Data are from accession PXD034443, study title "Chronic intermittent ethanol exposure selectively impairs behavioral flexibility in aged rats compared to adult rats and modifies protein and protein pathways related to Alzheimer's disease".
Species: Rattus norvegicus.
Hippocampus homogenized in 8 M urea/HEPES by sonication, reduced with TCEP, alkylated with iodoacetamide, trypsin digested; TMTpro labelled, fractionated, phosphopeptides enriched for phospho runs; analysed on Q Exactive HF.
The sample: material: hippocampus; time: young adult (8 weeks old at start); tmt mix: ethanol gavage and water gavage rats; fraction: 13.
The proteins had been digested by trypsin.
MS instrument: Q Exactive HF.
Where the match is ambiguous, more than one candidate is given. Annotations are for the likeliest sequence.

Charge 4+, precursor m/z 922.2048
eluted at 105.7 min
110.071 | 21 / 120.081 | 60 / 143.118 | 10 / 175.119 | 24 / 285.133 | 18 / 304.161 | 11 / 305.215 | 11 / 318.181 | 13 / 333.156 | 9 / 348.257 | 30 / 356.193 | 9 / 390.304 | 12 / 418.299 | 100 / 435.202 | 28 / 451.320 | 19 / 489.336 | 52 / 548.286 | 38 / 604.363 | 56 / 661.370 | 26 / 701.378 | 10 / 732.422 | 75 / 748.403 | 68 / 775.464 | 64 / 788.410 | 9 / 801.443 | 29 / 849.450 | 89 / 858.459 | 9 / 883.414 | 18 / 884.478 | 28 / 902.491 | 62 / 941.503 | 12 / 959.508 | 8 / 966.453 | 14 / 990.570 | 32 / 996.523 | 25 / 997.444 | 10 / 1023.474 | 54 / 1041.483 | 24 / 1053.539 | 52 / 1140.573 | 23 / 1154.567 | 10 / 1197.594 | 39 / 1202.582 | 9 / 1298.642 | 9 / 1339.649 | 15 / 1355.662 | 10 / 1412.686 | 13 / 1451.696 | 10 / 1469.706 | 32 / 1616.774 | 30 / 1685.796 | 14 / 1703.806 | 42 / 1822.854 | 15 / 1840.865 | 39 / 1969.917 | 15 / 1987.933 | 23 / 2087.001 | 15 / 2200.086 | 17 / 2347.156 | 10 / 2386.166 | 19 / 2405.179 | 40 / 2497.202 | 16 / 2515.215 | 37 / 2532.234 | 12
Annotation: 110.071 is immonium H | 120.081 is immonium F | 175.119 is y1+ | 285.133 is int(FH) | 304.161 is y2+ | 305.215 is cleaved tag | 318.181 is int(GFL) | 333.156 is int(QGF) | 356.193 is int(GLQG) | 390.304 is a1+ | 418.299 is b1+ | 435.202 is y3+ | 489.336 is b2+ | 548.286 is y4+ | 604.363 is b3+ | 661.370 is y5+ | 732.422 is b4+ | 748.403 is y6+ | 849.450 is y7+ | 883.414 is b5+ | 966.453 is b6-H2O+ | 996.523 is y8+ | 1023.474 is b7-H2O+ | 1041.483 is b7+ | 1053.539 is y9+ | 1140.573 is y10+ | 1154.567 is b8+ | 1197.594 is y11+ | 1202.582 is y23++ | 1298.642 is y12+ | 1339.649 is b10+ | 1355.662 is y13+ | 1412.686 is y14+ | 1451.696 is y15-H2O+ | 1469.706 is y15+ | 1616.774 is y16+ | 1685.796 is y17-H2O+ | 1703.806 is y17+ | 1822.854 is y18-H2O+ | 1840.865 is y18+ | 1969.917 is y19-H2O+ | 1987.933 is y19+ | 2087.001 is y20+ | 2200.086 is y21+ | 2347.156 is y22+ | 2386.166 is y23-H2O+ | 2515.215 is y24-NH3+ | 2532.234 is y24+
Call: (tmtpro)-LADQC(triox)TGLQGFLVFHSFGGGTGSGFTSLLMER - 0.90
Mods: a TMTpro tag on the N-terminus and trioxidation on C5 | Molecular formula: C156[13C]7H250N40[15N]2O51S2 | Monoisotopic mass: 3684.7877 Da | Error: +0.6 ppm | Bond coverage: 30 of 31 | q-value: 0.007 | Order taken from the database: T6-G7